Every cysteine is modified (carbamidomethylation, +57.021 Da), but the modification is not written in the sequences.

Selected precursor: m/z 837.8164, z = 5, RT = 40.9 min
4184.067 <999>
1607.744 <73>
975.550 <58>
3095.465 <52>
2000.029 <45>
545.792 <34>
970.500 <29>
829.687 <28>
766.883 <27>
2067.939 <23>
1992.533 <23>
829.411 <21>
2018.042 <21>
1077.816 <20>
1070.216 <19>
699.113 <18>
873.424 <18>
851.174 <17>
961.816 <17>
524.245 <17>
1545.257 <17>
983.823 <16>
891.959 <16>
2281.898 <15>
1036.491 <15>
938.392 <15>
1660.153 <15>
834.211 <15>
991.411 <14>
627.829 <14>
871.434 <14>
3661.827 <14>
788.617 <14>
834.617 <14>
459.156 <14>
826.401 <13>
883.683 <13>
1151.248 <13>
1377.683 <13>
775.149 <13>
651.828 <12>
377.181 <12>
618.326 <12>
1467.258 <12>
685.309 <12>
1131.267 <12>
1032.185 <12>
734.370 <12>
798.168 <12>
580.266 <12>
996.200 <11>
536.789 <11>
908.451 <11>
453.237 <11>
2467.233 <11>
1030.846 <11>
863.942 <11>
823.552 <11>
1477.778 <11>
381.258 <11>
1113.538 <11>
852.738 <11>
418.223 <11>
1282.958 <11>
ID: RNPQTHLKDPDMVWDFWSLRPESLHQVSFLFSDR via the M+1 peak (50%); else RNPQTHLKDPDMVWDFWSLRPESLHQ[+0.9840]VSFLFSDR (15%); else RNPQTHLKDPDMVWDFWSLR[+0.9840]PESLHQVSFLFSDR (10%)
Measured neutral mass: 4184.046 Da (M+1 peak)
Fragment assignments for the leading candidate: 377.181 y3, 524.245 y4, 871.434 y7, 970.500 y8, 2018.042 y17, 1032.185 y25+++, 734.370 b6, 975.550 b8, 545.792 b9++, 651.828 b11++, 766.883 b13++, 983.823 b24+++, 2000.029 y17-H2O, 536.789 b9-H2O++, 834.211 precursor-NH3^5, 4184.067 precursor

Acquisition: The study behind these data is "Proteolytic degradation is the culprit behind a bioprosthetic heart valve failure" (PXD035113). The biological source of the sample is Homo sapiens. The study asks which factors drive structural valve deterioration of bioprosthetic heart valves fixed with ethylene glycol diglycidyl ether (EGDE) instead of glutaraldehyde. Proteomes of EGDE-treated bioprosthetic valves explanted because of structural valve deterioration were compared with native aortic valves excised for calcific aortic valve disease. The protein sample was treated with trypsin for digestion. Acquisition was done on maXis.